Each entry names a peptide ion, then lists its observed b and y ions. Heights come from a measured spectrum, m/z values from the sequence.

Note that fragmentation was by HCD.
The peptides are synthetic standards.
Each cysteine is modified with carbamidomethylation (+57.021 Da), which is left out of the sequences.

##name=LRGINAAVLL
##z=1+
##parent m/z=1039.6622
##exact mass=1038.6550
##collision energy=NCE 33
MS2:
245.186   2 = y2+
270.192   11 = b2+
327.214   3 = b3+
554.341   10 = b5+
625.378   5 = b6+
696.415   7 = b7+
795.484   11 = b8+
908.568   19 = b9+
926.578   100 = y9+

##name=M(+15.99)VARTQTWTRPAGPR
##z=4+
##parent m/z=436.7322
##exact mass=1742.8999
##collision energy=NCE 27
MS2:
175.119   1 = y1+
247.111   2 = b2+
249.145   2 = y5++
377.720   12 = y7++
470.759   19 = y8++
476.260   7 = y12+++
497.283   6 = y5+
499.939   100 = y13+++
521.283   18 = y9++
532.962   37 = y14+++
585.312   2 = y10++
635.836   3 = y11++
703.356   1 = b6+

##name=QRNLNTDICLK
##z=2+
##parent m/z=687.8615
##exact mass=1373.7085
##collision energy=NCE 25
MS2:
147.113   34 = y1+
260.197   37 = y2+
285.167   8 = b2+
420.228   39 = y3+
421.709   13 = b7++
478.251   6 = b8++
512.294   4 = b4+
533.312   75 = y4+
558.267   24 = b9++
614.809   7 = b10++
623.832   2 = y10++
626.337   8 = b5+
648.339   6 = y5+
727.385   6 = b6+
749.386   4 = y6+
842.411   100 = b7+
863.429   6 = y7+
955.496   44 = b8+
976.513   4 = y8+
1090.556   6 = y9+
1115.526   29 = b9+
1228.610   36 = b10+

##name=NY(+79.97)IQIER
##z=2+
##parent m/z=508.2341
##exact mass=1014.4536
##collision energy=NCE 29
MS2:
175.119   20 = y1+
304.162   25 = y2+
358.080   70 = b2+
417.246   36 = y3+
451.213   2 = y6++
471.164   16 = b3+
545.304   68 = y4+
599.223   5 = b4+
658.388   100 = y5+
712.307   1 = b5+
901.418   34 = y6+

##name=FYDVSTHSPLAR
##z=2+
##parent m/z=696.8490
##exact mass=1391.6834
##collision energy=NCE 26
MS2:
175.119   12 = y1+
311.139   24 = b2+
426.166   71 = b3+
434.735   12 = y8++
456.293   35 = y4+
484.270   41 = y9++
525.234   12 = b4+
541.783   59 = y10++
543.325   47 = y5+
623.315   29 = y11++
680.384   47 = y6+
781.432   41 = y7+
850.373   12 = b7+
868.464   100 = y8+
937.405   18 = b8+
967.532   24 = y9+
1082.559   41 = y10+
1218.579   6 = b11+

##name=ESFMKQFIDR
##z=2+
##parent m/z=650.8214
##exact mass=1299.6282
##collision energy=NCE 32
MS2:
175.119   61 = y1+
217.082   18 = b2+
290.146   15 = y2+
364.150   36 = b3+
403.230   17 = y3+
403.730   20 = y6++
469.250   18 = y7++
495.191   4 = b4+
542.784   31 = y8++
550.298   59 = y4+
586.300   35 = y9++
678.357   100 = y5+
751.344   5 = b6+
806.452   83 = y6+
898.413   2 = b7+
937.492   44 = y7+
1011.497   2 = b8+
1084.561   14 = y8+
1126.524   2 = b9+
1171.593   2 = y9+

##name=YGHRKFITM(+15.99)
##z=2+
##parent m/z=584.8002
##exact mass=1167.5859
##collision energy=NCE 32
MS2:
166.053   76 = y1+
221.092   4 = b2+
267.101   100 = y2+
358.151   10 = b3+
380.185   9 = y3+
395.211   22 = b6++
451.753   56 = b7++
474.758   29 = y7++
502.277   70 = b8++
503.269   29 = y8++
514.252   13 = b4+
527.253   4 = y4+
642.347   25 = b5+
655.348   3 = y5+
789.415   40 = b6+
811.449   10 = y6+
902.500   77 = b7+
948.508   3 = y7+
1003.547   12 = b8+
1005.530   5 = y8+

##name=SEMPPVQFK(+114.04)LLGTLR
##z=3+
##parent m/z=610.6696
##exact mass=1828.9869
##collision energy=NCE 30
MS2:
175.119   3 = y1+
217.082   31 = b2+
348.122   3 = b3+
389.251   2 = y3+
446.272   13 = y4+
531.327   2 = y8++
559.356   8 = y5+
672.440   6 = y6+
693.417   14 = y11++
741.943   100 = y12++
807.463   10 = y13++
914.578   2 = y7+
1061.647   3 = y8+
1189.705   2 = y9+
1385.826   2 = y11+

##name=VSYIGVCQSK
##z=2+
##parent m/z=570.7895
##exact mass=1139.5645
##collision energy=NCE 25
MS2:
147.113   1 = y1+
187.108   13 = b2+
234.145   3 = y2+
350.171   20 = b3+
362.203   2 = y3+
396.208   5 = y7++
463.255   6 = b4+
477.739   18 = y8++
520.277   3 = b5+
521.255   3 = y9++
522.234   14 = y4+
619.345   1 = b6+
621.302   9 = y5+
678.324   100 = y6+
791.408   35 = y7+
954.471   25 = y8+
1041.503   17 = y9+

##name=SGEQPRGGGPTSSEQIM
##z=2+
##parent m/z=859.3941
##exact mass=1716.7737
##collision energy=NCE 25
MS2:
145.061   2 = b2+
150.058   5 = y1+
263.142   13 = y2+
274.103   7 = b3+
391.201   6 = y3+
402.162   13 = b4+
512.744   2 = b11++
520.244   1 = y4+
556.260   3 = b12++
599.776   4 = b13++
607.276   1 = y5+
658.817   5 = y13++
664.297   19 = b14++
694.308   2 = y6+
712.337   2 = b7+
722.846   3 = y14++
728.327   100 = b15++
769.359   4 = b8+
784.869   53 = b16++
826.380   6 = b9+
892.408   2 = y8+
1006.451   2 = y10+
1024.481   12 = b11+
1111.513   12 = b12+
1198.545   7 = b13+
1316.626   10 = y13+
1327.587   15 = b14+
1455.646   9 = b15+

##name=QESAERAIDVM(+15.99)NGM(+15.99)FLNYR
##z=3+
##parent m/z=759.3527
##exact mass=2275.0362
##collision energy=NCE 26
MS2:
175.119   14 = y1+
258.108   29 = b2+
338.182   14 = y2+
430.210   7 = y6++
452.225   54 = y3+
550.273   11 = b10++
565.309   29 = y4+
589.260   14 = y9++
701.321   14 = b6+
712.378   57 = y5+
859.413   29 = y6+
866.419   7 = y14++
885.442   18 = b8+
916.435   54 = y7+
930.940   14 = y15++
966.459   29 = y16++
1000.469   25 = b9+
1009.975   100 = y17++
1030.477   57 = y8+
1074.496   29 = y18++
1099.538   21 = b10+
1177.513   11 = y9+
1246.573   11 = b11+

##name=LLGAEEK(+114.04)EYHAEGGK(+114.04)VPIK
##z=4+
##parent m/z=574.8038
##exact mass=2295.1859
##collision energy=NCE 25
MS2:
147.113   2 = y1+
227.175   13 = b2+
284.197   1 = b3+
357.250   5 = y3+
456.318   1 = y4+
561.965   1 = y13+++
604.979   2 = y14+++
647.322   2 = b16+++
647.994   7 = y15+++
656.854   5 = y11++
671.673   9 = y16+++
690.680   100 = y17+++
717.367   2 = b18+++
721.375   6 = y12++
728.375   29 = y18+++
812.499   2 = y7+
842.444   5 = y13++
906.966   4 = y14++
941.541   1 = y8+
971.487   3 = y15++
1012.579   1 = y9+

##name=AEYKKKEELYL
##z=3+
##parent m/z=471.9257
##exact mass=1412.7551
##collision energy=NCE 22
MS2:
132.102   20 = y1+
201.087   3 = b2+
295.165   4 = y2+
560.306   14 = b9++
607.345   6 = y9++
641.838   100 = b10++
671.866   2 = y10++

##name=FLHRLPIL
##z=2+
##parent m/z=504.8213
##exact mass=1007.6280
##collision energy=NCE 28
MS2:
132.102   9 = y1+
245.186   3 = y2+
261.160   13 = b2+
277.664   1 = b4++
334.206   21 = b5++
342.239   14 = y3+
374.745   100 = y6++
382.732   57 = b6++
398.219   11 = b3+
431.287   23 = y7++
439.274   54 = b7++
455.323   5 = y4+
554.320   15 = b4+
611.424   24 = y5+
667.404   37 = b5+
748.483   91 = y6+
764.457   2 = b6+
861.567   6 = y7+
877.541   13 = b7+